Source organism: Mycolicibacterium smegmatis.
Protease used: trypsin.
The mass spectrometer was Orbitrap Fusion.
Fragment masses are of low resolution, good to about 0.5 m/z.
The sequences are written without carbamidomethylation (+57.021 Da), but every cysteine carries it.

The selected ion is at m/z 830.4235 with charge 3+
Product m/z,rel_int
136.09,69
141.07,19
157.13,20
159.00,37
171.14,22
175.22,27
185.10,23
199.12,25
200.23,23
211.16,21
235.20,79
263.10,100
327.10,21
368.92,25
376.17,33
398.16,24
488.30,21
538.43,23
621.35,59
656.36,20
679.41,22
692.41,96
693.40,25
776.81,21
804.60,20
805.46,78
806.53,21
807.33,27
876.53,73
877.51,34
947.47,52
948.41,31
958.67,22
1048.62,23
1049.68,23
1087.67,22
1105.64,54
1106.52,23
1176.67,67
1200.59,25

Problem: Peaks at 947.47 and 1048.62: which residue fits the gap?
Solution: A gap of 101.15 fits threonine (T), residue mass 101.05.

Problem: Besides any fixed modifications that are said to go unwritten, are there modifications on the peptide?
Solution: No, none.

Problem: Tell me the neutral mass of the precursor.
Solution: Computed: 2488.249 Da. Method: (m/z − 1.00728) × 3.

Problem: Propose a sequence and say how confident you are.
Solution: VYITDDYTATGIAGTAAIAVEFAR
Reliability: 99%
Also possible: none close

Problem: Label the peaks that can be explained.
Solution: 136.09 is immonium Y | 157.13 is y_1-18 | 175.22 is y_1 | 235.20 is a_2 | 263.10 is b_2 | 376.17 is b_3 | 621.35 is y_5 | 679.41 is a_6 | 692.41 is y_6 | 693.40 is y_6 13C | 805.46 is y_7 | 806.53 is y_7 13C | 807.33 is b_16^2 | 876.53 is y_8 | 877.51 is y_8 13C | 947.47 is y_9 | 948.41 is y_9 13C | 1048.62 is y_10 | 1087.67 is y_11-18 | 1105.64 is y_11 | 1106.52 is y_11 13C | 1176.67 is y_12 | 1200.59 is b_11

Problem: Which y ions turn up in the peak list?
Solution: y1, y5, y6, y7, y8, y9, y10, y11 and y12.

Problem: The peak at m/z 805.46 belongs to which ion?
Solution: At m/z 805.46 the ion is y_7, which denotes the last 7 residues (IAVEFAR), charge 1+.

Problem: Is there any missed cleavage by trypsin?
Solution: There are none.